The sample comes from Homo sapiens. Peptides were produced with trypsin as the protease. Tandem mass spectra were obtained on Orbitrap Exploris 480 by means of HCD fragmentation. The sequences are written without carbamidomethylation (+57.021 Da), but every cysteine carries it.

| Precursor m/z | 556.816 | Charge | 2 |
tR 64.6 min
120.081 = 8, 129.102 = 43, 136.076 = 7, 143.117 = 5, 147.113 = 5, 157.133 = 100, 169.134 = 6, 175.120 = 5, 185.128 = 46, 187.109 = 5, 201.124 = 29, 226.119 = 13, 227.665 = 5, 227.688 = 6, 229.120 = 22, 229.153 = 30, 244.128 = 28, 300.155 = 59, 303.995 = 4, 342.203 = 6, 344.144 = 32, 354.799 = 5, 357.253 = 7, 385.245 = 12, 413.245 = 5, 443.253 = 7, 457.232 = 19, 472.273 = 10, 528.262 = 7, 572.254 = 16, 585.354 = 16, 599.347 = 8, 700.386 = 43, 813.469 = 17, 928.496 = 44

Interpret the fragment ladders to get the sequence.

Precursor (2+) at m/z 556.816: neutral mass 1111.617 Da.

The y series is read from the C-terminus and starts from water plus a proton (19.018):
y2 229.153: +210.135 = possibly L/I + P (order not shown)
y3 357.253: +128.100 = K
y4 472.273: +115.020 = D
y5 585.354: +113.081 = L/I
y6 700.386: +115.032 = D
y7 813.469: +113.083 = L/I
y8 928.496: +115.027 = D
From the last y ion to the whole peptide (MH+): 184.13 = possibly A + L/I (order not shown)

Starting from a proton (1.007), the b series reads from the N-terminus:
b2 185.128: +184.121 = possibly A + L/I (order not shown)
b3 300.155: +115.027 = D
b4 413.245: +113.090 = L/I
b5 528.262: +115.017 = D

Result: [184.121 Da]DLDLDK[210.135 Da], incomplete where a mass is shown. Any L could be I.

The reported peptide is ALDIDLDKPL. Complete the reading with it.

- AL: calculated 184.121, observed 184.121
- PL: calculated 210.137, observed 210.135
Total: 1111.612 Da calculated, 1111.617 Da from the precursor.

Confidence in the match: strong
Peak labels: 229.153 is y2, 357.253 is y3, 472.273 is y4, 585.354 is y5, 700.386 is y6, 813.469 is y7, 928.496 is y8, 185.128 is b2, 300.155 is b3, 413.245 is b4, 528.262 is b5, 157.133 is a2, 385.245 is a4, 244.128 is internal DK, 342.203 is internal LDI, 344.144 is internal DID